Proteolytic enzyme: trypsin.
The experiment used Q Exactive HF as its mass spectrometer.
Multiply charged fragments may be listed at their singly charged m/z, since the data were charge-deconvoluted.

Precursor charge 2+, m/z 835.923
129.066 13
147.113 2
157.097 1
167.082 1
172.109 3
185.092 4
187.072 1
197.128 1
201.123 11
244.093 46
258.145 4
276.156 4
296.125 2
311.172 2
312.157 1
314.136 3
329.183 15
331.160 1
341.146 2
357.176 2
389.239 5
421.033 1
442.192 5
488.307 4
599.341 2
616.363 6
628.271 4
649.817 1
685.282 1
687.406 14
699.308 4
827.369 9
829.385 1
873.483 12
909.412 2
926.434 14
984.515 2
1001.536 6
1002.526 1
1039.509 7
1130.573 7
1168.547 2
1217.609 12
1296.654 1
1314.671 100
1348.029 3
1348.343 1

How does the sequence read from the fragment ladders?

Converting the precursor at m/z 835.923 (2+) to neutral mass gives 1669.831 Da.

Series: y; read from: C-terminus; start: water plus a proton (19.018):
y1 147.113: +128.095 = K
y2 276.156: +129.043 = E
y3 389.239: +113.083 = L/I
y4 488.307: +99.068 = V
y5 616.363: +128.056 = Q
y6 687.406: +71.043 = A
y7 873.483: +186.077 = W
y8 1001.536: +128.053 = Q
y9 1130.573: +129.037 = E
y10 1217.609: +87.036 = S
y11 1314.671: +97.062 = P
Step from the last y ion to MH+: 356.17 = unidentified residues

Beginning at a proton (1.007), read the b ions from the N-terminus:
b? 129.066: +128.059 = possibly Q, or A + G (order not shown)
b? 244.093: +115.027 = D
b? 357.176: +113.083 = L/I

Result: [128.059]DLPSEQWAQVLEK, incomplete where a mass is shown. Read L as L or I.

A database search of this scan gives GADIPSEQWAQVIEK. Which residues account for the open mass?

Gap 128.059 -> GA (128.059)
Total: 1669.831 Da calculated, 1669.831 Da from the precursor.

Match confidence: 99%
Peaks accounted for: 129.07 [b2]; 147.11 [y1]; 157.10 [internal-PS-CO]; 167.08 [internal-PS-H2O]; 185.09 [internal-PS]; 187.07 [internal-AD]; 244.09 [b3]; 258.15 [y2-H2O]; 276.16 [y2]; 296.13 [internal-PSE-H2O]; 314.14 [internal-PSE]; 329.18 [a4]; 357.18 [b4]; 389.24 [y3]; 442.19 [internal-PSEQ]; 488.31 [y4]; 599.34 [y5-NH3]; 616.36 [y5]; 628.27 [internal-PSEQW]; 687.41 [y6]; 699.31 [internal-PSEQWA]; 873.48 [y7]; 984.52 [y8-NH3]; 1001.54 [y8]; 1130.57 [y9]; 1217.61 [y10]; 1296.65 [y11-H2O]; 1314.67 [y11]